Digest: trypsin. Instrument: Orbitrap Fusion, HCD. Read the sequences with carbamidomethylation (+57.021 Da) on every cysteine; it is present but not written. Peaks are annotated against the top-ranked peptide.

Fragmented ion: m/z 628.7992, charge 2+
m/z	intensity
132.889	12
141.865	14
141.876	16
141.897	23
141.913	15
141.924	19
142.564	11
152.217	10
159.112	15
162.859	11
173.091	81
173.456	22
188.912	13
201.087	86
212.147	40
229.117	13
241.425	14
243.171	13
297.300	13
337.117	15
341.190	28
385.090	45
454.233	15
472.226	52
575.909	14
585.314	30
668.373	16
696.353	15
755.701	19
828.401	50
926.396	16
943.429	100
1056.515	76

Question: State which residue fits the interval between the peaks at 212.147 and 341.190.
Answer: Observed difference: 129.043. Matching residue: glutamate (E). Residue mass: 129.043.

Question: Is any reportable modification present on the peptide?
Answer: Yes, specifically a heavy SILAC label on K11.

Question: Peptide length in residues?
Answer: A total of 11 residues.

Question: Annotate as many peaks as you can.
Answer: 212.147 y2 +GK(+8.01), 341.190 y3 +E, 472.226 y4 +M, 585.314 y5 +L, 828.401 y7 +NE, 943.429 y8 +D, 1056.515 y9 +L, 201.087 b2 +AE, 696.353 y6-H2O, 926.396 y8-NH3, 173.091 a2, 229.117 internal LD

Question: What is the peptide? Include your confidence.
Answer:
#1 AELDNELMEGK(+8.01) - near certain